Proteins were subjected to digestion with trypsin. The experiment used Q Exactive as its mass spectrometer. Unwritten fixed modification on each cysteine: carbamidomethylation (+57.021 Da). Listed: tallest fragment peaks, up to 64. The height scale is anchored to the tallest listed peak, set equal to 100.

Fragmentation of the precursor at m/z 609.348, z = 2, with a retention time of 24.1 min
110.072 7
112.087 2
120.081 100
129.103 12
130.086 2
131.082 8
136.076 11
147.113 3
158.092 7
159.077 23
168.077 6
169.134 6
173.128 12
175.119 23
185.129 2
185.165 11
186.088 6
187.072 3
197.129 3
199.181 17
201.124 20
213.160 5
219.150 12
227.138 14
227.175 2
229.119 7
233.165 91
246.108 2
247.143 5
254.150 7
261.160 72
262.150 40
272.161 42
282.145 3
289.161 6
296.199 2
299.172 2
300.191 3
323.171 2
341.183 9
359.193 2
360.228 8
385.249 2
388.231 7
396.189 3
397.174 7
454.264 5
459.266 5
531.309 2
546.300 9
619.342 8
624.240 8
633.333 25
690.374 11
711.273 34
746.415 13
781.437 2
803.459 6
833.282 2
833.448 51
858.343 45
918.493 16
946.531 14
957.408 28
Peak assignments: 112.087 = immonium R-17, 131.082 = a2, 158.092 = y1-17, 159.077 = b2, 175.119 = y1, 246.108 = SSA internal, 254.150 = b3-18, 272.161 = b3, 289.161 = y3, 359.193 = LSSA internal, 385.249 = b4, 388.231 = y4, 454.264 = b5-18, 459.266 = y5, 546.300 = y6, 633.333 = y7, 746.415 = y8, 833.448 = y9, 946.531 = y10
Proposed peptide: SALLSLSSAVGGR, 99%
Mods: none
Formula: C51H92N16O18
Calculated mass: 1216.6776 Da
Share of listed intensity explained: 28%
Bonds covered: 10 of 12
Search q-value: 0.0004
Measured neutral mass: 1216.681 Da